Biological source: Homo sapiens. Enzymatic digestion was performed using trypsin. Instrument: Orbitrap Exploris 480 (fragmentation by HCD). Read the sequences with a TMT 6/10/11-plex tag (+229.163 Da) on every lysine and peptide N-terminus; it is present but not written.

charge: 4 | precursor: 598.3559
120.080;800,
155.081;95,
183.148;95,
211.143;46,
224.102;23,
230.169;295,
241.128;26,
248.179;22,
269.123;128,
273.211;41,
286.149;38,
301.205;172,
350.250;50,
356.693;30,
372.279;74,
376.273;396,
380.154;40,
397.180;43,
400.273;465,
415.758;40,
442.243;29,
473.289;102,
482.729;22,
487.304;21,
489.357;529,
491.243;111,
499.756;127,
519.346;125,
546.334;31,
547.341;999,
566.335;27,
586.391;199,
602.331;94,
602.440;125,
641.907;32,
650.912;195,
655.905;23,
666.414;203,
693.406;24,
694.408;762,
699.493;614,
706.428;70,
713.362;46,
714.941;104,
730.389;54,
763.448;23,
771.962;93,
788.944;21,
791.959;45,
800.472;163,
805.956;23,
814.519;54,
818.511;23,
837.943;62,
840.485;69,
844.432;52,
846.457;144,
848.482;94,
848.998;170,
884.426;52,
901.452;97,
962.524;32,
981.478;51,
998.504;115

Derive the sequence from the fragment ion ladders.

Precursor m/z = 598.3559, charge = 4+, neutral mass = 2389.394 Da.

y ladder, starting at 19.018 for water plus a proton, read from the C-terminus:
y1 376.273: +357.255 = K(+229.16)
y2 489.357: +113.084 = L/I
y3 602.440: +113.083 = L/I
y4 699.493: +97.053 = P
y5 814.519: +115.026 = D
From the last y ion up to MH+: 1575.88 = a gap, left open

b ions in order from the N-terminus, measured from a proton (1.007):
b1 301.205: +300.198 = A with the terminal +229.16
b2 400.273: +99.068 = V
b3 547.341: +147.068 = F
b4 694.408: +147.067 = F
b6 848.482: +154.074 = a gap that may be G + P (this step gives no order)
b7 962.524: +114.042 = N

Joining the ladders at b 962.524 and y 814.519: 614.37 = a gap, left open

Reading, N- to C-terminus: AVFF[154.074]N[614.37]DPLLK (unresolved stretches are given as masses). L is written for L/I.

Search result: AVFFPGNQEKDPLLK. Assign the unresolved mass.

154.074: PG, 154.074 by calculation
614.37: QEK[TMT6plex], 614.359 by calculation
Total: 2389.398 Da calculated, 2389.394 Da from the precursor.

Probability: 0.99
Fragment annotation:
120.080  Imm-F
155.081  int PG
183.148  int PL-CO
211.143  int PL
230.169  intact tag
269.123  int PGN
273.211  a1
301.205  b1
350.250  y4++
372.279  a2
376.273  y1
397.180  int PGNQ
400.273  b2
473.289  int KD
487.304  int EK
489.357  y2
519.346  a3
547.341  b3
566.335  y11+++
586.391  y6++
602.331  int EKD
602.440  y3
641.907  y7-H2O++
650.912  y7++
666.414  a4
694.408  b4
699.493  y4
706.428  y8-NH3++
714.941  y8++
730.389  int QEKD
763.448  y9-NH3++
771.962  y9++
788.944  b10++
791.959  y10-NH3++
800.472  y10++
814.519  y5
837.943  b11-NH3++
840.485  y11-NH3++
846.457  b11++
848.482  b6
848.998  y11++
962.524  b7